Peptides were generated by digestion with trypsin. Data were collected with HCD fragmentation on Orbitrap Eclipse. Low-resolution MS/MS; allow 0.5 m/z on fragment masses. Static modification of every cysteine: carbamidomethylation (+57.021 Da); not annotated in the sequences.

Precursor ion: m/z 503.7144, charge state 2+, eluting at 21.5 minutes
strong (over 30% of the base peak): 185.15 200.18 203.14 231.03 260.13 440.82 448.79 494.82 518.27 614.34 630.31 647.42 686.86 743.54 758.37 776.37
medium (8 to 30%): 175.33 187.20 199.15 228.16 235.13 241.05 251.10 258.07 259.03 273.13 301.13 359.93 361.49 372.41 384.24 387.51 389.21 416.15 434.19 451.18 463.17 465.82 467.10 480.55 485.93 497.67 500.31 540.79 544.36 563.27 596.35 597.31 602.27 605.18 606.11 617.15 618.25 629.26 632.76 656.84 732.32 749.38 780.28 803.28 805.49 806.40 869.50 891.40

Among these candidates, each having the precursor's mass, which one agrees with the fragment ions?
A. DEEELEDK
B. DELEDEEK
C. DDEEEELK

DDEEEELK (C). b and y ions with a match: 1 for A, 3 for B and 9 for C.

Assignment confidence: 99%
Assignments: 776.37 y6, 647.42 y5, 494.82 precursor-H2O²⁺, 231.03 b2, 518.27 y4, 260.13 y2, 203.14 a2, 629.26 y5-H2O, 500.31 y4-H2O, 618.25 b5, 389.21 y3, 891.40 y7